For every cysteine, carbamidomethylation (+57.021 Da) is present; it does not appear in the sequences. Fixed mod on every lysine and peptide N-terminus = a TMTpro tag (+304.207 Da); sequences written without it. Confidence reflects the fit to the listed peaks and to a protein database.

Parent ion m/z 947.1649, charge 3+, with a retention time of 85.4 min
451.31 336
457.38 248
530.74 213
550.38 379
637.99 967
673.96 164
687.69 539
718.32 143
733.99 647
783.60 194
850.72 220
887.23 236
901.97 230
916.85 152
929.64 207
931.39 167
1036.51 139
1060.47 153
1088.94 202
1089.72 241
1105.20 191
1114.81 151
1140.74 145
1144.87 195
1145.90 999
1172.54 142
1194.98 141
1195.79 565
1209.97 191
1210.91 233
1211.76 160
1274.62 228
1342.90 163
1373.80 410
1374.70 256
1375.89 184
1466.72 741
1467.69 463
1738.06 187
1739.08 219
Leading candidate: DHGDLAFVDVPNDSS[+27.9949]FQIVK
P(correct): 20%
Runners-up: DHGDLAFVDVPNDS[+27.9949]SFQIVK, 15%
The peaks do not settle the modification site.
Neutral mass: 2838.473 Da
Marked peaks for the first candidate:
- 451.31: y1
- 457.38: b6^2
- 530.74: b7^2
- 550.38: y2
- 637.99: b9^2
- 687.69: b10^2
- 733.99: y10^2
- 783.60: y11^2
- 850.72: b13^2
- 1036.51: y6-NH3
- 1060.47: b7
- 1088.94: b17^2
- 1140.74: y7
- 1145.90: b18^2
- 1194.98: b19^2
- 1210.91: y19^2
- 1274.62: b9
- 1373.80: b10
- 1374.70: b10 isotope
- 1466.72: y10
- 1467.69: y10 isotope

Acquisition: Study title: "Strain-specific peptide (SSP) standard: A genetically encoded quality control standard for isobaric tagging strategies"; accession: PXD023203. The sample was taken from Mus musculus. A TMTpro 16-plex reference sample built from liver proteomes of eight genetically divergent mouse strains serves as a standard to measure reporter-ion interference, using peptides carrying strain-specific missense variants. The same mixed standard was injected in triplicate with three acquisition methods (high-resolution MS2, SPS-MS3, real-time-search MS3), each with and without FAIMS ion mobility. The sample: material: liver; mixed channels: liver from 8 mouse strains (129S1/SvImJ, A/J, C57BL/6J, CAST/EiJ, NOD/ShiLtJ, NZO/HlLtJ, PWK/PhJ, WSB/EiJ). Digestion of the proteins employed trypsin. The instrument was Orbitrap Eclipse, and the fragmentation method was CID. MS2 resolution: low (0.5 m/z tolerance).